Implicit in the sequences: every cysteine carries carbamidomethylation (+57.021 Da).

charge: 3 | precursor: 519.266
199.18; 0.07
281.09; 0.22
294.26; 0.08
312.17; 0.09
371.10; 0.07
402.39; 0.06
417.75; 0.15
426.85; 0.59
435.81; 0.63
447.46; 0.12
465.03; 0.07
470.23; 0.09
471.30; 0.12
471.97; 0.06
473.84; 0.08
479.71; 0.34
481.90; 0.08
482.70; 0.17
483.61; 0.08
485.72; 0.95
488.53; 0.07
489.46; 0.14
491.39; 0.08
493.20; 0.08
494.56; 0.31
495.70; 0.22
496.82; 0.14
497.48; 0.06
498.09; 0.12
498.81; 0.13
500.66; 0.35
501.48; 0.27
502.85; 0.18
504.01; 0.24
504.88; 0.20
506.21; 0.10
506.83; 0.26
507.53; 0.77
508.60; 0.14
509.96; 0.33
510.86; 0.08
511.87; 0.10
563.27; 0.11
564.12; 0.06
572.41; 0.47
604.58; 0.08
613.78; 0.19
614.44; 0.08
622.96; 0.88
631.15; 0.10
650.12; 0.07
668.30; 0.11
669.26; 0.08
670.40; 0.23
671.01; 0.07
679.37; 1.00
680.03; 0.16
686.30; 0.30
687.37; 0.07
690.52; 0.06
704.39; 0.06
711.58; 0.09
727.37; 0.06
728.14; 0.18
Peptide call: TPLTSADEHNIHSK[Label:13C(6)], probability 99%
PTMs: a heavy SILAC label on K14 | Chemical formula: C59[13C]6H104N20O24 | Backbone bonds with an ion: 6 of 13 | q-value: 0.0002 | Protein match: Centrosomal protein of 170 kDa (Cep170, Q6A065) | Residues: 1044-1057 | Species: Mus musculus | Order not fixed by the main ion series: S5-A6, E8-K14
Peak assignments:
199.18,b2
294.26,b3-H2O
312.17,b3
435.81,y7++
485.72,y13+++
493.20,y8++
572.41,y10++
622.96,y11++
679.37,y12++
686.30,b7
687.37,b7 13C
728.14,y13++

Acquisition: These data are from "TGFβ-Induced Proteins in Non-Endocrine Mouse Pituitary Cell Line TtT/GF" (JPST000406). Organism(s): Mus musculus. Sample details: strain: TtT/GF; material: cultured cells; silac mix: vehicle (light) and TGFβ (heavy); fraction: fraction 13. Protein digestion was performed with trypsin. Instrument = LTQ Orbitrap. Fragment masses are of low resolution, good to about 0.5 m/z.